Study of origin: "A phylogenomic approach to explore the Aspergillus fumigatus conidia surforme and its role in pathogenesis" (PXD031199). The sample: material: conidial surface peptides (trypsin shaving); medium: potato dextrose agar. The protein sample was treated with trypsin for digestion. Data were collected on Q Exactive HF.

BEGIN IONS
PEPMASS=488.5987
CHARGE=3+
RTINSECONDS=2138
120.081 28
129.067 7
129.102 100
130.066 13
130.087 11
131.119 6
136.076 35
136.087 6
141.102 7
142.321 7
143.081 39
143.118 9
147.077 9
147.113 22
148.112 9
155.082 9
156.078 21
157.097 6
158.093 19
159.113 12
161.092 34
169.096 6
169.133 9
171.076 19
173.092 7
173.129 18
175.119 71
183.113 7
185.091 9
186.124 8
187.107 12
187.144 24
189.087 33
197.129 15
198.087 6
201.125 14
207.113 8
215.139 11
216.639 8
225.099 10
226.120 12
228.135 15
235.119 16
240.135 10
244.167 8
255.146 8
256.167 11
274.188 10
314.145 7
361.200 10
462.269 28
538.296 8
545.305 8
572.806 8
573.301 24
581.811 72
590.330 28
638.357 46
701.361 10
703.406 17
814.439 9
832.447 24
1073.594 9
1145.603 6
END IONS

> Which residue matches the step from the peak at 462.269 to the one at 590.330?
Difference 128.061, in line with glutamine (Q) (residue mass 128.059).

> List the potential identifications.
STISSREIQTSVR, near certain

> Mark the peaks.
158.09 (y1-NH3+) | 159.11 (int SV-CO) | 161.09 (a2+) | 169.10 (int SV-H2O) | 171.08 (b2-H2O+) | 173.13 (int IS-CO) | 175.12 (y1+) | 183.11 (int IS-H2O) | 187.11 (int SV) | 187.14 (int TI-CO) | 189.09 (b2+) | 197.13 (int TI-H2O) | 201.13 (int IS) | 215.14 (int TI) | 274.19 (y2+) | 462.27 (y4+) | 538.30 (y9++) | 572.81 (y10-H2O++) | 573.30 (y5-NH3+) | 581.81 (y10++) | 590.33 (y5+) | 638.36 (y11++) | 703.41 (y6+) | 814.44 (y7-H2O+) | 832.45 (y7+) | 1145.60 (y10-NH3+)

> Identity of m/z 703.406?
That peak, m/z 703.406, is y6+: the last 6 residues (IQTSVR), charge 1+.

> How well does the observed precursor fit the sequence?
Calc. m/z 488.5986, error +0.2 ppm.

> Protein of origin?
Histone H2B (htb1, Q4WWC5, Aspergillus fumigatus), residues 101 to 113; it is shared, with other genes numbering 1.

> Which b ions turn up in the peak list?
b2.